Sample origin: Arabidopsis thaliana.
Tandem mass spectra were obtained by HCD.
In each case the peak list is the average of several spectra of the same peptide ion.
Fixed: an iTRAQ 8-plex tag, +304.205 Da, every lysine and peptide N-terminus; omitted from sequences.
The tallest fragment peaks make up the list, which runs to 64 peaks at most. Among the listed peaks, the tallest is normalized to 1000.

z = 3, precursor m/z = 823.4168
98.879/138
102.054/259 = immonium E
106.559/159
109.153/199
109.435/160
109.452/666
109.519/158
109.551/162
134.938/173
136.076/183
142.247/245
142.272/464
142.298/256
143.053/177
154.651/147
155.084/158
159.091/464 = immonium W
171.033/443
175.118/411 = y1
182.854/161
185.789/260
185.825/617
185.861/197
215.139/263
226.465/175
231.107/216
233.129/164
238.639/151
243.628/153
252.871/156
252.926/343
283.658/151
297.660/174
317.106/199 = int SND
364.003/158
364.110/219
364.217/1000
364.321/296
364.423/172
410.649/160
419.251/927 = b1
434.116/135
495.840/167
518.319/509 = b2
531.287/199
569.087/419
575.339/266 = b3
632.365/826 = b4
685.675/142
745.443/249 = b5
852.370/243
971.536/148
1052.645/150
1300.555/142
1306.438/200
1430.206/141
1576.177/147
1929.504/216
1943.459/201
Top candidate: NVGGLSNDELAEIFTEWNR
Est. probability: 90%
Next best: nothing close
Modified residues: only the fixed ones; Chemical formula: C101[13C]7H166N29[15N]O36; Bond coverage: 6 of 18; Species: Arabidopsis thaliana; Order not shown by the fragments: S6-N18